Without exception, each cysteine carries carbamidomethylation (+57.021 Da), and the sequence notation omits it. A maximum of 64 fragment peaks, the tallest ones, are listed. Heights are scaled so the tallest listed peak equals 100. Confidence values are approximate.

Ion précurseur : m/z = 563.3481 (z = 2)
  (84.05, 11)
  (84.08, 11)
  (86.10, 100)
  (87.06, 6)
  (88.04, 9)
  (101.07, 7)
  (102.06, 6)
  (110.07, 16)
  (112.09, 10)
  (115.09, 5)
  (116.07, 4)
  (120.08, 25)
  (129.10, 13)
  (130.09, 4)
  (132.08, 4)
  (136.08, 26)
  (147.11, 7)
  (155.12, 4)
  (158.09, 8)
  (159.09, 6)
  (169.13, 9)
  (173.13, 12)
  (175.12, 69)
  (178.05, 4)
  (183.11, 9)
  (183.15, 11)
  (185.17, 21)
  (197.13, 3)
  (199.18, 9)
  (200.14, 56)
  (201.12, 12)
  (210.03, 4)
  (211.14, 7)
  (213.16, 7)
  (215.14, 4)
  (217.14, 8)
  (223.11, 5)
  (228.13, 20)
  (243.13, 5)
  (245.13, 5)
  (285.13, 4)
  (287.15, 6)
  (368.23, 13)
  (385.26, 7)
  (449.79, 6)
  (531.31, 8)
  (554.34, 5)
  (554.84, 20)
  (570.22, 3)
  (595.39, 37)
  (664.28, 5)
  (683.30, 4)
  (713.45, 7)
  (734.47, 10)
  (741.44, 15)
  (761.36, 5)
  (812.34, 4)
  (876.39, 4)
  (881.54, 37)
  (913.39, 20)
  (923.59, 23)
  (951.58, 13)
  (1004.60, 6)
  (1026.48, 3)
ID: NIFRPLPIR
Certainty: 95%
Molecular formula: C53H88N16O11
Intensity explained: 62%
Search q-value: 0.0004
Species: Gibberella zeae
Stretches of unproven order: N1-I2, F3-R4, P5-L6, P7-I8
Peak assignments:
86.10 imm(L/I)
87.06 a1
112.09 imm(R-NH3)
120.08 imm(F)
158.09 y1-NH3
175.12 y1
183.15 int(PL-CO)
200.14 a2
211.14 int(PL)
228.13 b2
368.23 y3-NH3
385.26 y3
449.79 y7^2+
531.31 b4
554.34 parent-H2O^2+
554.84 parent-NH3^2+
595.39 y5
713.45 a6
734.47 y6-NH3
741.44 b6
881.54 y7-NH3
923.59 a8
951.58 b8

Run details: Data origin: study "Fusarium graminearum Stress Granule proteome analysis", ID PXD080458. The analysed material came from Fusarium graminearum. Recorded for this sample: extract: stress granule-enriched fraction. Protease used: trypsin. Spectra were acquired on Q Exactive.